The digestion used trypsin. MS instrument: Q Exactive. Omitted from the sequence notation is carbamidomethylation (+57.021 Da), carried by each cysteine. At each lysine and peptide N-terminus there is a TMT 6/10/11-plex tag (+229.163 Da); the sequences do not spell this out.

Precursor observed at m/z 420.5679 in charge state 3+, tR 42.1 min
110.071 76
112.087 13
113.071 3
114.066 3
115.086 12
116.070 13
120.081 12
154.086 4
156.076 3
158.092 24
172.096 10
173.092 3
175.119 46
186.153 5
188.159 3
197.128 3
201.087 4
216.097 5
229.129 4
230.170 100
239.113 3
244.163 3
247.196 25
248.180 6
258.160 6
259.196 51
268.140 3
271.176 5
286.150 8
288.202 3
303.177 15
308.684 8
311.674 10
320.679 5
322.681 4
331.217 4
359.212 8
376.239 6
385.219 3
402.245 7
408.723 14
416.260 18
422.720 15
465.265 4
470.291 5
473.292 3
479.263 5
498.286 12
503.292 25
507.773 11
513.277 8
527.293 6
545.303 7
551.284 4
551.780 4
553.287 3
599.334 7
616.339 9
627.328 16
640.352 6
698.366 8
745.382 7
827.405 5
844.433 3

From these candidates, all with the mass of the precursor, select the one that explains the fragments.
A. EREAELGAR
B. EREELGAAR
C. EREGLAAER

Option A, EREAELGAR. Compare the matched b and y ions: 13 for A, 7 for B and 6 for C.

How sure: 99%
Ions assigned:
112.087	immonium R-NH3
158.092	y1-NH3+
175.119	y1+
229.129	y2-NH3+
230.170	cleaved tag
258.160	b2++
286.150	y3-NH3+
303.177	y3+
322.681	b3++
331.217	a1+
359.212	b1+
416.260	y4+
422.720	b5++
479.263	b6++
498.286	b2-NH3+
507.773	b7++
527.293	y5-H2O+
545.303	y5+
616.339	y6+
627.328	b3-NH3+
698.366	b4-NH3+
745.382	y7+
827.405	b5-NH3+
844.433	b5+